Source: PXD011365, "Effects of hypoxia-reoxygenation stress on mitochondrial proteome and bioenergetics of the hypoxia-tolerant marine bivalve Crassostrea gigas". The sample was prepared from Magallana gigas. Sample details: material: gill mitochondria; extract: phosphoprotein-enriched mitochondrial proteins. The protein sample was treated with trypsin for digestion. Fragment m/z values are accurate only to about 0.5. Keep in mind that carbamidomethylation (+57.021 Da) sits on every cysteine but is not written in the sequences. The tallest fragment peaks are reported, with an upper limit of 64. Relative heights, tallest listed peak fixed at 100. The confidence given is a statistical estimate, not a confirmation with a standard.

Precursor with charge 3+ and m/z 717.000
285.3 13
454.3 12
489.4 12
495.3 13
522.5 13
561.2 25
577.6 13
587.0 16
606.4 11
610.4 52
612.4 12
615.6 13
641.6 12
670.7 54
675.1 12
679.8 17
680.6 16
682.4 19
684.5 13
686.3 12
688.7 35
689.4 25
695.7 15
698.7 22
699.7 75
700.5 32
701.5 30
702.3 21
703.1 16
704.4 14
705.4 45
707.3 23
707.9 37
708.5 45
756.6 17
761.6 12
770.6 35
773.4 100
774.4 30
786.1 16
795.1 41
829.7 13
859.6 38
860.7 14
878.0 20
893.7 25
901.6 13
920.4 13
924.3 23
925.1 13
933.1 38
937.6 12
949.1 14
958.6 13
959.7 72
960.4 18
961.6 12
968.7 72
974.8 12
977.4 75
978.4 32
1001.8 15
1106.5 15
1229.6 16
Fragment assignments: 285.3 -> b3; 489.4 -> y8++; 495.3 -> y4; 522.5 -> b10++; 561.2 -> b5; 587.0 -> b11++; 606.4 -> b12-H2O++; 610.4 -> y5 or y10++; 615.6 -> b12++; 688.7 -> b13++; 770.6 -> b14++; 773.4 -> y6; 774.4 -> y6 M+1; 795.1 -> y14++; 859.6 -> y15++; 901.6 -> b16++; 920.4 -> y7; 933.1 -> y16++; 958.6 -> b17++; 960.4 -> y8-NH3; 968.7 -> y17++; 977.4 -> y8; 978.4 -> y8 M+1; 1001.8 -> b18++; 1106.5 -> y9; 1229.6 -> b12
Sequence: NVAFEGTPNLEGFYDFNSK (0.99)
Modifications: none; Calculated mass: 2147.9800 Da; Backbone bonds with an ion: 13 of 18; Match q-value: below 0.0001; Measured neutral mass: 2147.978 Da